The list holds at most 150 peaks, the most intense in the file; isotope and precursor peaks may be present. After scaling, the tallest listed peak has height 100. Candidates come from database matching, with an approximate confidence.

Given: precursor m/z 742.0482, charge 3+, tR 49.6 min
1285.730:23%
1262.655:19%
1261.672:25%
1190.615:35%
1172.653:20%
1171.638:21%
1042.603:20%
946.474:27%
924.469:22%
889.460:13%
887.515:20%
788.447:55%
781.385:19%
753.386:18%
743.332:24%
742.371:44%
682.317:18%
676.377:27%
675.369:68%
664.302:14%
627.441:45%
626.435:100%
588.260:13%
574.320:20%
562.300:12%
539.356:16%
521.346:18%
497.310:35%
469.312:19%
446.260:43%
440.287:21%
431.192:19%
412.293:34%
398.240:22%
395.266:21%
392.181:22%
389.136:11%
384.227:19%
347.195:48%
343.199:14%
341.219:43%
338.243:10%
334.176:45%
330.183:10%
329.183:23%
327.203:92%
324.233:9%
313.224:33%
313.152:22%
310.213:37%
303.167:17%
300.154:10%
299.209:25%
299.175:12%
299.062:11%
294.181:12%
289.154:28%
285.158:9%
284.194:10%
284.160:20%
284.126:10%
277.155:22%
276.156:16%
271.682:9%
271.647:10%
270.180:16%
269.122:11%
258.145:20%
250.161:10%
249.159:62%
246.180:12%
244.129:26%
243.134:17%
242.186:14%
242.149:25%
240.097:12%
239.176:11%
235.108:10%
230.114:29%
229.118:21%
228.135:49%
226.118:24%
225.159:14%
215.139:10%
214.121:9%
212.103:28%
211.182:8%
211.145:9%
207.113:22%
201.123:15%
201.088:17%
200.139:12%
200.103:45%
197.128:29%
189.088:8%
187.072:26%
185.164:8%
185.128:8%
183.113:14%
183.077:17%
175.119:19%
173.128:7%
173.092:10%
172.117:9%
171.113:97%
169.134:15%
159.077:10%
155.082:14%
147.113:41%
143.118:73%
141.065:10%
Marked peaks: 147.113 = y1 +K; 276.156 = y2 +E; 347.195 = y3 +A; 446.260 = y4 +V; 574.320 = y5 +Q; 675.369 = y6 +T; 788.447 = y7 +L; 887.515 = y8 +V; 1190.615 = y11 +SSE; 1261.672 = y12 +A; 171.113 = b2 +VA; 334.176 = b3 +Y; 258.145 = y2-H2O; 329.183 = y3-H2O; 143.118 = a2; 300.154 = int(LDA); 343.199 = int(LTQ); 392.181 = int(YLD); 172.117 = b2 iso1; 330.183 = y3-H2O iso1; 676.377 = y6 iso1
Best candidate: VAYLDASDKASSEVLTQVAEK
Conf.: 99%
Alternative assignments: nothing close
Mods: none | Elemental formula: C96H158N24O36 | Monoisotopic mass: 2223.1271 Da | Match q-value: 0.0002

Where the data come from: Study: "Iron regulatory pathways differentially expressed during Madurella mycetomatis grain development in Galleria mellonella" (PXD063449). This one is from Madurella mycetomatis. Enzyme: trypsin. MS2 spectra: HCD, acquired on Q Exactive.